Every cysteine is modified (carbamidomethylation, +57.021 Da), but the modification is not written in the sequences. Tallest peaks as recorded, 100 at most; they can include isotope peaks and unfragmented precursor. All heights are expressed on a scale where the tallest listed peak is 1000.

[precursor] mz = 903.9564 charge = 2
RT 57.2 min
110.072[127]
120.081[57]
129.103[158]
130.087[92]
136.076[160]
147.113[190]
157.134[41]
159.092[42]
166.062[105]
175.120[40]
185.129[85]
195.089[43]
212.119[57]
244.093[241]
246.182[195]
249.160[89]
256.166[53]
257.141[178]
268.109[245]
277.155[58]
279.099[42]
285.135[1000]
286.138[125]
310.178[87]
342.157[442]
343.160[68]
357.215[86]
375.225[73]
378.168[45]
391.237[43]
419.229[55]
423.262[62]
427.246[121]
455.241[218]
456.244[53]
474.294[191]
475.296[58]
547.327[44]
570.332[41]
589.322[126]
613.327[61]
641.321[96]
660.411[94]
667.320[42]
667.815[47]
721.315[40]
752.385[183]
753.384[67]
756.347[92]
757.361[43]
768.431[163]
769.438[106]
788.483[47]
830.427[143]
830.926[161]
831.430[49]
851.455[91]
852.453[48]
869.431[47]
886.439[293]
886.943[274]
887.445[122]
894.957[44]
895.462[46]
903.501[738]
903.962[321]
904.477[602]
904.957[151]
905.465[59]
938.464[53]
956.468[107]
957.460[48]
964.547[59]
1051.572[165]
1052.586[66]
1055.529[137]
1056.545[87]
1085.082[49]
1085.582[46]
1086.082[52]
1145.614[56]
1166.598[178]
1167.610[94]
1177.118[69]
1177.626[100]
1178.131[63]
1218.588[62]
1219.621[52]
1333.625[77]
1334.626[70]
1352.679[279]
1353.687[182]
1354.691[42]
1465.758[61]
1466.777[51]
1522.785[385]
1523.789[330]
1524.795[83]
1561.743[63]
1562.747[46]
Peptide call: FHGLWDSLVYDVEVK
ID confidence: high, 99%
Modifications: none; Calculated monoisotopic mass: 1805.8988 Da; Error: -0.3 ppm; Explained intensity: 61%; Bond coverage: 14 of 14; Protein match: Pachytene checkpoint protein 2 homolog (TRIP13, Q15645); Protein positions: 132-146; Neutral mass: 1805.898 Da; Order not fixed by the main ion series: none
Marked peaks: 285.135 (b2); 342.157 (b3); 1522.785 (y13); 1523.789 (y13 iso1); 903.962 (prec^2); 1352.679 (y11); 455.241 (b4); 246.182 (y2); 474.294 (y4); 147.113 (y1); 752.385 (y6); 1353.687 (y11 iso1); 257.141 (a2); 1166.598 (y10); 1051.572 (y9); 830.926 (y14^2 iso1); 136.076 (immonium Y); 129.103 (y1-H2O); 830.427 (y14^2); 1055.529 (b9); 110.072 (immonium H); 589.322 (y5); 286.138 (b2 iso1); 427.246 (a4); 956.468 (b8); 641.321 (b5); 1167.610 (y10 iso1); 756.347 (b6); 130.087 (y1-NH3); 851.455 (y7); 357.215 (y3-H2O); 1524.795 (y13 iso2); 1333.625 (b11); 375.225 (y3); 1334.626 (b11 iso1); 343.160 (b3 iso1); 753.384 (y6 iso1); 1561.743 (b13); 1218.588 (b10); 613.327 (a5); 1465.758 (y12); 964.547 (y8); 475.296 (y4 iso1); 120.081 (immonium F); 938.464 (b8-H2O); 456.244 (b4 iso1); 831.430 (y14^2 iso2); 852.453 (y7 iso1); 895.462 (prec-H2O^2 iso1); 1562.747 (b13 iso1); 378.168 (int VYD); 894.957 (prec-H2O^2); 195.089 (int HG); 1354.691 (y11 iso2); 159.092 (immonium W); 279.099 (int YD); 667.320 (b11^2)

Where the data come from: Biological source: Homo sapiens. Acquired with HCD fragmentation.